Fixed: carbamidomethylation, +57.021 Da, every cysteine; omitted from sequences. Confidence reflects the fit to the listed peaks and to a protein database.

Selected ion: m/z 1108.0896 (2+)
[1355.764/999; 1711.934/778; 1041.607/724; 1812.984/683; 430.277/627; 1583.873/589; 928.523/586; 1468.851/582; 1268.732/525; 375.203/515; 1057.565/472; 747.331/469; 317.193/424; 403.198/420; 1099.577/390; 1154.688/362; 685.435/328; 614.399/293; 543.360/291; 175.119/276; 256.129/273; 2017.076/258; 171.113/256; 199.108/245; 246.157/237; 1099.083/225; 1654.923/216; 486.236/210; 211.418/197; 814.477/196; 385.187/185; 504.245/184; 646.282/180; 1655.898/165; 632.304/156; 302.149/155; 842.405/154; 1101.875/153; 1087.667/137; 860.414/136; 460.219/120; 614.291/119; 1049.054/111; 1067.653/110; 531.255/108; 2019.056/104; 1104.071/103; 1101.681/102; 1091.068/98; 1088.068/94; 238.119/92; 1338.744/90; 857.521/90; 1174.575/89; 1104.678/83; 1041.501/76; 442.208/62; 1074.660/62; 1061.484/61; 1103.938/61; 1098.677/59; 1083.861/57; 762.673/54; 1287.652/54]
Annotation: 175.119 y1 +R; 246.157 y2 +A; 317.193 y3 +A; 430.277 y4 +L; 543.360 y5 +I; 614.399 y6 +A; 685.435 y7 +A; 814.477 y8 +E; 928.523 y9 +N; 1041.607 y10 +L; 1154.688 y11 +L; 1268.732 y12 +N; 1355.764 y13 +S; 1468.851 y14 +L; 1583.873 y15 +D; 1654.923 y16 +A; 1711.934 y17 +G; 1812.984 y18 +T; 2017.076 y20 +GF; 1057.565 y21++ +P; 199.108 b2 +TP; 256.129 b3 +G; 403.198 b4 +F; 504.245 b5 +T; 632.304 b7 +GA; 747.331 b8 +D; 860.414 b9 +L; 1061.484 b11 +SN; 1174.575 b12 +L; 1287.652 b13 +L; 1338.744 y13-NH3; 1049.054 y21-NH3++; 238.119 b3-H2O; 385.187 b4-H2O; 486.236 b5-H2O; 614.291 b7-H2O; 842.405 b9-H2O; 171.113 a2; 375.203 a4; 1099.083 precursor-H2O++; 1099.577 precursor-NH3++; 302.149 int. PGF; 460.219 int. PGFTG; 531.255 int. PGFTGA
Possible peptides:
- TPGFTGADLSNLLNEAAILAAR (prob. 0.99)
Modifications: none
Elemental formula: C97H159N27O32
Theoretical neutral mass: 2214.1644 Da
Precursor mass error: +0.1 ppm
Explained intensity: 87%
Cleavages seen: 21 of 21
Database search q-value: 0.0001
From protein: ATP-dependent zinc metalloprotease FtsH 3 (ftsH3, P72991)
Location: 362-383
Organism: Synechocystis sp.

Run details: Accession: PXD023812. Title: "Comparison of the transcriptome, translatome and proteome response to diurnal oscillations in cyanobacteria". The sample was prepared from Synechocystis sp. PCC 6803 substr. GT-I. Sample details: strain: PCC 6803 substrain GT-I; material: cells; medium: BG-11; setting: turbidostat photobioreactor, artificial day-night light regime, 7% CO2. The digestion used trypsin. Spectra from Q Exactive HF, fragmentation method HCD.